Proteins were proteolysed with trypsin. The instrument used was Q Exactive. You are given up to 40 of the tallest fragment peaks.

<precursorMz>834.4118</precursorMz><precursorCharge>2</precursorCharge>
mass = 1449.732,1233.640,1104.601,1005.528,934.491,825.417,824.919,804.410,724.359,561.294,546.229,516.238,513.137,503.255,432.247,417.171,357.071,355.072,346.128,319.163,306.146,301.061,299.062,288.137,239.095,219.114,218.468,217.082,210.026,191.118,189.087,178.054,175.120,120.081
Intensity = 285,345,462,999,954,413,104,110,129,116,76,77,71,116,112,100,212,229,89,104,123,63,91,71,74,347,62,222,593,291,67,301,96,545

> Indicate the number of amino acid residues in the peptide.
Number of residues: 15.

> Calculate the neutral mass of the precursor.
Applying (m/z − 1.00728) × 2 yields 1666.809 Da.

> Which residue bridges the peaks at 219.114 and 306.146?
A gap of 87.032 fits serine (S), residue mass 87.032.

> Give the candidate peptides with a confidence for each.
FASEEVAPLYEIGDK
Probability correct: 0.99
Other contenders: none in contention

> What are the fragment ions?
ion	m/z
imm. F	120.081
internal SE-CO	189.087
a2	191.118
internal SE	217.082
b2	219.114
b3-H2O	288.137
b3	306.146
y3	319.163
internal SEE	346.128
y4	432.247
internal PLYE	503.255
b5-H2O	546.229
y5	561.294
y6	724.359
parent-H2O++	825.417
y8	934.491
y9	1005.528
y10	1104.601
y11	1233.640
y13	1449.732

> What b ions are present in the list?
b2 and b3.